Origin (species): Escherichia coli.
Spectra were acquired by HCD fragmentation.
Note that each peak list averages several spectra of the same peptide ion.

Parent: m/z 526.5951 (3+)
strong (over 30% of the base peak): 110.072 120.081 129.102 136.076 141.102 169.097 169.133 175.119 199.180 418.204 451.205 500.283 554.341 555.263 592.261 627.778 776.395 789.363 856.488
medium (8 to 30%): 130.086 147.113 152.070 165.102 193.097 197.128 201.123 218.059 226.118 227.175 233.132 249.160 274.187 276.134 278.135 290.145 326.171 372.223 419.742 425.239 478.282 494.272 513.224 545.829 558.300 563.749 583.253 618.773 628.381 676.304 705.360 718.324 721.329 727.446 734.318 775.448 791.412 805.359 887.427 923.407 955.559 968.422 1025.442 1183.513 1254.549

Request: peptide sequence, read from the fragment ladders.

Precursor m/z = 526.5951, charge = 3+, neutral mass = 1576.763 Da.

Stepping through the y ions from the C-terminus, beginning from water plus a proton (19.018):
y1 175.119: +156.101 = R
y2 290.145: +115.026 = D
y3 418.204: +128.059 = Q
y4 555.263: +137.059 = H
y5 718.324: +163.061 = Y
y6 789.363: +71.039 = A
y7 968.422: +179.059 = Y(+15.99)
y8 1025.442: +57.020 = G
y10 1183.513: +158.071 = possibly A + S, or G + T (order not shown)
y11 1254.549: +71.036 = A
Delta mass, final y ion to intact peptide (MH+): 323.22 = residues left unassigned

Partial sequence: <323.22>A<158.071>GY[+15.9949]AYHQDR.

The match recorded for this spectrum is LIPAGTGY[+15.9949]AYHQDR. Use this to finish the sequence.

323.22 Da is LIP, whose residues add up to 323.221.
158.071 Da is GT, whose residues add up to 158.069.
The peptide's calculated mass is 1576.763 Da.

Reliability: 99%
Explained peaks:
110.072: imm H
136.076: imm Y
141.102: int. PA-CO
169.097: int. PA
175.119: y1
199.180: a2
226.118: int. PAG
227.175: b2
278.135: y4²⁺
290.145: y2
418.204: y3
451.205: y12³⁺
513.224: y8²⁺
555.263: y4
563.749: y9²⁺
583.253: y10-H2O²⁺
592.261: y10²⁺
618.773: y11-H2O²⁺
627.778: y11²⁺
676.304: y12²⁺
718.324: y5
789.363: y6
968.422: y7
1025.442: y8
1183.513: y10
1254.549: y11